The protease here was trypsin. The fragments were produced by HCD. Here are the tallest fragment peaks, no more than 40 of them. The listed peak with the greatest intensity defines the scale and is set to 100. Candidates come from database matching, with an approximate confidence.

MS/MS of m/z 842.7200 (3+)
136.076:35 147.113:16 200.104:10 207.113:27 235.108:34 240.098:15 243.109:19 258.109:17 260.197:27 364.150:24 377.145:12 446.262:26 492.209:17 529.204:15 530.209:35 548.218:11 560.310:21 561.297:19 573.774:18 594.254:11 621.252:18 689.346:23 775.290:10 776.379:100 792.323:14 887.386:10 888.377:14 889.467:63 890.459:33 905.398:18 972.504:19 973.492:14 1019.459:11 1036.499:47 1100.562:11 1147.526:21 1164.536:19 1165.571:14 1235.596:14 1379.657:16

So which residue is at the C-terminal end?
It is lysine (K).

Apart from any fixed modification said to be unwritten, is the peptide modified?
Yes, this peptide carries oxidation on M15.

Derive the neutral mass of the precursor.
The neutral mass is 2525.138 Da, from (m/z − 1.00728) × 3.

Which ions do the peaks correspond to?
ion	m/z
immonium Y	136.076
y1	147.113
AQ internal	200.104
a2	207.113
b2	235.108
EQ-H2O internal	240.098
NQ internal	243.109
EQ internal	258.109
y2	260.197
b3	364.150
y4	446.262
b4	492.209
y5	560.310
y10-H2O^2	573.774
b5	621.252
y6	689.346
b7-NH3	775.290
y7	776.379
b7	792.323
b8-H2O	887.386
b8-NH3	888.377
y8	889.467
b8	905.398
y9-CH4SO	972.504
y9	1036.499
y10-CH4SO	1100.562
y10-NH3	1147.526
y11	1235.596
y13	1379.657

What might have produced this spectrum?
YAEQENGINQGSAQM(ox)LSENGELK (confidence 0.99)